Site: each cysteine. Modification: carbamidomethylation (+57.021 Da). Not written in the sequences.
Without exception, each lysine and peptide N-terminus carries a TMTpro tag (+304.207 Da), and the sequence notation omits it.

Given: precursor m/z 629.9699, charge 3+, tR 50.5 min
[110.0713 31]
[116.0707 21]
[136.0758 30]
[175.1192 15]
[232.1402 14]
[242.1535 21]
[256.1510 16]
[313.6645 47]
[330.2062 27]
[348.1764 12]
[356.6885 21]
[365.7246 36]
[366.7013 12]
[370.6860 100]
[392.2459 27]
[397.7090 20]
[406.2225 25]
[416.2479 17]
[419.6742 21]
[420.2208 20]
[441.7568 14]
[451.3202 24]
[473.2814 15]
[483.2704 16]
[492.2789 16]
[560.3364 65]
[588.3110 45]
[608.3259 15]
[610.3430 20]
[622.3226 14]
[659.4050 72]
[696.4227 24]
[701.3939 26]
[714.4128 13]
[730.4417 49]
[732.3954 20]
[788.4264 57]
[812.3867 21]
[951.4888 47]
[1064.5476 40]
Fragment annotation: imm H at 110.0713 | imm Y at 136.0758 | y1 at 175.1192 | y2 at 232.1402 | b2-H3PO4(2+) at 256.1510 | b3-H3PO4(2+) at 313.6645 | b4-H3PO4(2+) at 370.6860 | b4(2+) at 419.6742 | b5-H3PO4(2+) at 420.2208 | y6 at 588.3110 | y7 at 701.3939 | y8 at 788.4264 | y9 at 951.4888
Best hit: S(ph)HDNVYSLGGLEGR
How sure: very strong, 99%
PTMs: phosphorylation on S1
Monoisotopic mass: 1886.8848 Da
Error: +1.6 ppm
Explained intensity: 41%
Bond coverage: 7 of 13
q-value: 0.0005
Source protein: Pleckstrin homology-like domain family B member 2 (PHLDB2, Q86SQ0)

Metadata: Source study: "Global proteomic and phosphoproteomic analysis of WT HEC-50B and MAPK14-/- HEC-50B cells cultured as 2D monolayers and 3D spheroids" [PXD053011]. The sample under study is from Homo sapiens. The sample: strain: HEC-50B; material: cells; time: 12 days culture; extract: phosphopeptides (Fe-NTA enrichment); mixed conditions: wild type and MAPK14 knockout, 2D monolayer and 3D spheroid; fraction: 3. The digestion used trypsin. Acquisition: HCD on Orbitrap Exploris 480.